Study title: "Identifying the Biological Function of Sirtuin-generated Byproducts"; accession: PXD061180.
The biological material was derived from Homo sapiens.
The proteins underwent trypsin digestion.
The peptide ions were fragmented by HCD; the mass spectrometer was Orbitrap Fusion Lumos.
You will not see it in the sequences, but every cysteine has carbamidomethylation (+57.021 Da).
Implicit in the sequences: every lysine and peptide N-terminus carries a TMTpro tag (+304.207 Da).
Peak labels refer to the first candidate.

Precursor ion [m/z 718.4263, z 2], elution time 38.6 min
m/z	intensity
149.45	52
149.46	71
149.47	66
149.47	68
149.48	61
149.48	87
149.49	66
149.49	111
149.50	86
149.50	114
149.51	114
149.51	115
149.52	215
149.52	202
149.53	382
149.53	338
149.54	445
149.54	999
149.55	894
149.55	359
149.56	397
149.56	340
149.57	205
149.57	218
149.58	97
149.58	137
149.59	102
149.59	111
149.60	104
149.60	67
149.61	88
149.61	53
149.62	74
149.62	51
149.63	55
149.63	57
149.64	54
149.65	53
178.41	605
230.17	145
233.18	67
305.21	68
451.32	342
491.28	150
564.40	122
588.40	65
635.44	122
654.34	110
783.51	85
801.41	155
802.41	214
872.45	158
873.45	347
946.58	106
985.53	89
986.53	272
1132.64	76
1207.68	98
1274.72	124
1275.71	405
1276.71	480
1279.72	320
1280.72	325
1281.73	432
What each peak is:
- 305.21: cleaved tag
- 451.32: y1
- 491.28: b2
- 564.40: y2
- 635.44: y3
- 654.34: b3
- 801.41: b4
- 872.45: b5
- 985.53: b6
Candidate peptides: {"GEYFAIK": "fairly high, 90%"}
Mods: only the fixed ones
Protein: Protein kinase C delta type (PRKCD, Q05655)
Position in protein: 372-378
Protein's organism: Homo sapiens
Observed mass: 1434.838 Da